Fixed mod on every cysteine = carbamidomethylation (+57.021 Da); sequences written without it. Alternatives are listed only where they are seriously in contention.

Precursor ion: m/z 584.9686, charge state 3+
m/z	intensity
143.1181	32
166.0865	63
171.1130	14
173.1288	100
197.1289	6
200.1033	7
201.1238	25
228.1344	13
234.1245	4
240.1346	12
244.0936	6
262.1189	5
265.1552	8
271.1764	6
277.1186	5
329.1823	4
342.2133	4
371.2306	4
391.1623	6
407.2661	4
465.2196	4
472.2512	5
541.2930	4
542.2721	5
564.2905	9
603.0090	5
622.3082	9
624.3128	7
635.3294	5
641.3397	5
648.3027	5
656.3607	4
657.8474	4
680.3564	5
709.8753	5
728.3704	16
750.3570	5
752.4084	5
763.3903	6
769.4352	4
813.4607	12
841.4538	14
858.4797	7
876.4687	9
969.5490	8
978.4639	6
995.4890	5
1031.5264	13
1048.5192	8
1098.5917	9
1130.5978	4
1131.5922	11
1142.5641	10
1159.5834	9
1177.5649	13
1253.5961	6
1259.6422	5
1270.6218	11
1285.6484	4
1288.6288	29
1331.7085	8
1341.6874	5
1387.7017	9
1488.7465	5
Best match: SIQENRIKENFEVF
Chance of being right: 0.99
Modifications: none
Formula: C78H121N21O25
Theoretical neutral mass: 1751.8842 Da
Share of listed intensity explained: 43%
Bond coverage: 9 of 13
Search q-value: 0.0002
Source protein: NADP-dependent oxidoreductase domain-containing protein (C07D8.6, P91020)
Protein positions: 264-277
Taxon: Caenorhabditis elegans
Specificity: one end was not made by the enzyme
Residues whose order the peaks leave open: S1-I2, E4-R6, N10-F11
Identified fragments:
| m/z | ion |
|---|---|
| 166.09 | y1 |
| 173.13 | a2 |
| 201.12 | b2 |
| 265.16 | y2 |
| 329.18 | b3 |
| 371.23 | IKE internal |
| 391.16 | ENF internal |
| 680.36 | b11^2 |
| 728.37 | b6 |
| 813.46 | a7 |
| 841.45 | b7 |
| 969.55 | b8 |
| 1098.59 | b9 |
| 1341.69 | b11-H2O |
| 1488.75 | b12 |

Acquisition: organism=Caenorhabditis elegans. Proteins were subjected to digestion with chymotrypsin.